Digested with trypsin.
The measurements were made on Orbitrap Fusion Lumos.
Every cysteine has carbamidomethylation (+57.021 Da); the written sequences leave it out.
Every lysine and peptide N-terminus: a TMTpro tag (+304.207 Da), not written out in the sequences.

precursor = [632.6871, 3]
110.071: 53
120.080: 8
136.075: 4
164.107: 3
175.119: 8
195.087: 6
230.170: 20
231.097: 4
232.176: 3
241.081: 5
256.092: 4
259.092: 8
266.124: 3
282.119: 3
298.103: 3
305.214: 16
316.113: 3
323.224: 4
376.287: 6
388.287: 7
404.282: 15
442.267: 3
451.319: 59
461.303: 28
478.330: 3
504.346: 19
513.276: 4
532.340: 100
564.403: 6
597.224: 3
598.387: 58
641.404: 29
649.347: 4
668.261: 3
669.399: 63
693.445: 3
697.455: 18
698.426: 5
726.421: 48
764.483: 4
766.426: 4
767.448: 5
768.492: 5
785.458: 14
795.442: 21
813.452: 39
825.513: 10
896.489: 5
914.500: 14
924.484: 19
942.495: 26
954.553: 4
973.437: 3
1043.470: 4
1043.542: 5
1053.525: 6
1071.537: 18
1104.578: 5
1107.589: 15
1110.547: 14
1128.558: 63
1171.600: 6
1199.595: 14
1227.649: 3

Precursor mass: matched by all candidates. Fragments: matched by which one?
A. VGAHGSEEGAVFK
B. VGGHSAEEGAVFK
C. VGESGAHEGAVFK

Which one? A, VGAHGSEEGAVFK. Count of matched b and y ions: 17 for A, 13 for B and 12 for C.

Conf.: confident, 99%
Fragment assignments:
- 110.071: Imm-H
- 120.080: Imm-F
- 195.087: internal-HG
- 231.097: internal-EE-CO
- 241.081: internal-EE-H2O
- 259.092: internal-EE
- 266.124: internal-GAH
- 282.119: internal-HGS
- 298.103: internal-EEG-H2O
- 305.214: whole tag
- 316.113: internal-EEG
- 376.287: a(1)
- 404.282: b(1)
- 451.319: y(1)
- 461.303: b(2)
- 504.346: a(3)
- 532.340: b(3)
- 598.387: y(2)
- 641.404: a(4)
- 669.399: b(4)
- 697.455: y(3)
- 698.426: a(5)
- 726.421: b(5)
- 768.492: y(4)
- 785.458: a(6)
- 795.442: b(6)-H2O
- 813.452: b(6)
- 825.513: y(5)
- 914.500: a(7)
- 924.484: b(7)-H2O
- 942.495: b(7)
- 954.553: y(6)
- 1043.542: a(8)
- 1053.525: b(8)-H2O
- 1071.537: b(8)
- 1110.547: b(9)-H2O
- 1128.558: b(9)
- 1171.600: a(10)
- 1199.595: b(10)
- 1227.649: y(9)